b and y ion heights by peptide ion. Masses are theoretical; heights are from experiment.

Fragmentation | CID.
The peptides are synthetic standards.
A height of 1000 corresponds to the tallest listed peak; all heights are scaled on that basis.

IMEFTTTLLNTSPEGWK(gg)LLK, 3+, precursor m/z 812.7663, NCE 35
<pre>
245.132:50 <b2>
373.281:20 <y3>
374.174:80 <b3>
494.285:10 <y7++>
521.243:40 <b4>
542.811:190 <y8++>
586.327:50 <y9++>
615.419:50 <y4>
622.291:30 <b5>
636.851:40 <y10++>
693.872:170 <y11++>
723.338:20 <b6>
750.414:320 <y12++>
801.498:40 <y5>
824.386:10 <b7>
857.480:180 <y14++>
858.520:140 <y6>
908.004:220 <y15++>
937.470:30 <b8>
987.562:20 <y7>
1032.509:1000 <b17++>
1050.554:20 <b9>
1084.615:220 <y8>
1162.104:250 <y19++>
1171.647:60 <y9>
1265.645:10 <b11>
1272.695:20 <y10>
1386.738:30 <y11>
1499.822:10 <y12>
</pre>

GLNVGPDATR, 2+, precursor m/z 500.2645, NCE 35
<pre>
171.113:20 <b2>
276.167:20 <y2>
285.156:170 <b3>
347.204:10 <y3>
384.224:370 <b4>
415.212:300 <y8++>
441.246:170 <b5>
559.283:330 <y5>
616.305:1000 <y6>
715.373:140 <y7>
829.416:60 <y8>
</pre>

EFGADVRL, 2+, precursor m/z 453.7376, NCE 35
<pre>
132.102:20 <y1>
277.118:70 <b2>
288.203:540 <y2>
315.682:190 <y6++>
387.271:680 <y3>
388.190:190 <b7++>
405.177:10 <b4>
502.298:1000 <y4>
520.204:20 <b5>
573.336:110 <y5>
630.357:200 <y6>
</pre>